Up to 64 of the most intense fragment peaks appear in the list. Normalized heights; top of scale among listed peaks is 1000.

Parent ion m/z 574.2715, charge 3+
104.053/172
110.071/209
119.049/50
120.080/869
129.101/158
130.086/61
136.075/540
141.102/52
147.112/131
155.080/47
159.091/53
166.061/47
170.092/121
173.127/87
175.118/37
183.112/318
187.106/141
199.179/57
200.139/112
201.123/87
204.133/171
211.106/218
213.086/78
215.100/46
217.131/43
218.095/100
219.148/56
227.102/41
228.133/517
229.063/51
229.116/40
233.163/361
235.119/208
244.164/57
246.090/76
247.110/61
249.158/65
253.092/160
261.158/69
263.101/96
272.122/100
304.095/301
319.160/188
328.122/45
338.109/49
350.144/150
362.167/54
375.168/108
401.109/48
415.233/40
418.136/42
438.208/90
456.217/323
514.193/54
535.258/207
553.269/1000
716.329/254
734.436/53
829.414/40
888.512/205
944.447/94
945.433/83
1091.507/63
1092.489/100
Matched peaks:
* 553.269 = y5
* 120.080 = imm. F
* 136.075 = imm. Y
* 228.133 = b2
* 456.217 = y4
* 304.095 = int(MGD)
* 716.329 = y6
* 211.106 = b2-17
* 110.071 = imm. H
* 235.119 = int(PH)
* 535.258 = y5-18
* 319.160 = y3
* 104.053 = imm. M
* 204.133 = y2
* 253.092 = int(HD)
* 129.101 = y1-18
* 350.144 = int(PHD)
* 187.106 = y2-17
* 147.112 = y1
* 200.139 = a2
* 218.095 = int(NM-28)
* 272.122 = int(GDV)
* 263.101 = int(FD)
* 944.447 = y8
* 438.208 = y4-18
* 201.123 = int(DI-28)
* 246.090 = int(NM)
* 1091.507 = y9
* 130.086 = y1-17
* 514.193 = b5-17
* 362.167 = int(DVF)
* 215.100 = int(DV)
* 418.136 = int(NMGD)
* 829.414 = y7
* 229.116 = int(DI)
Best hit: LNMGDVFDIYPHDGK [very strong]
Mods: none | Calculated mass: 1719.7927 Da | Bonds covered: 10 of 14 | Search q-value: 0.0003

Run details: Enzyme used for proteolysis: trypsin. MS used: Q Exactive. Note that fragments of known charge are reported as if singly charged.